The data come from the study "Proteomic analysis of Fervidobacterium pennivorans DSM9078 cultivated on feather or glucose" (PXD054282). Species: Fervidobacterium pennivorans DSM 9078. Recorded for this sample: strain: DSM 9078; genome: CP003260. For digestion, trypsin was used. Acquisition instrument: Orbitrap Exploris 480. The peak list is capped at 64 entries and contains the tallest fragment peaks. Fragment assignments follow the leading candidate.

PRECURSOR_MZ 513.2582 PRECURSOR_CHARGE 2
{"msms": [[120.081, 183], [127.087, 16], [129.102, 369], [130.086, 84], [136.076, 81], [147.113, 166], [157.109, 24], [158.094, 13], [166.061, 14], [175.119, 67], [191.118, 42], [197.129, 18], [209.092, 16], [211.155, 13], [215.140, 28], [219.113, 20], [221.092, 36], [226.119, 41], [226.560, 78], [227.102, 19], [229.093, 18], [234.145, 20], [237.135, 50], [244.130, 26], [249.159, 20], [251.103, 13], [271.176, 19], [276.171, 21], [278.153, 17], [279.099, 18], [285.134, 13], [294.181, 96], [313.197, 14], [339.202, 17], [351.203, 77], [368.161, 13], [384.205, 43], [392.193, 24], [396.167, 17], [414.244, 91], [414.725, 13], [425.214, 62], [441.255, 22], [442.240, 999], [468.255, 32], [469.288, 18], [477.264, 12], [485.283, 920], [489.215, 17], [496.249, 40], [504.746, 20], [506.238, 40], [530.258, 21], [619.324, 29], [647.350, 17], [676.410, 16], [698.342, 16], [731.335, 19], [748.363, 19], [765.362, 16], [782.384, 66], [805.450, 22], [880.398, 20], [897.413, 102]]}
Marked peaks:
147.11 y_1
278.15 y_2
392.19 y_3
506.24 y_4
619.32 y_5
782.38 y_6
897.41 y_7
244.13 b_2
748.36 b_6
129.10 y_1-H2O
130.09 y_1-NH3
489.22 y_4-NH3
765.36 y_6-NH3
226.12 b_2-H2O
227.10 b_2-NH3
731.34 b_6-NH3
504.75 precursor-NH3++
136.08 immonium Y
ID: KDYLNNMK [99%]
PTMs: none | Matched intensity: 26% | Bond coverage: 7 of 7 | Neutral mass: 1024.502 Da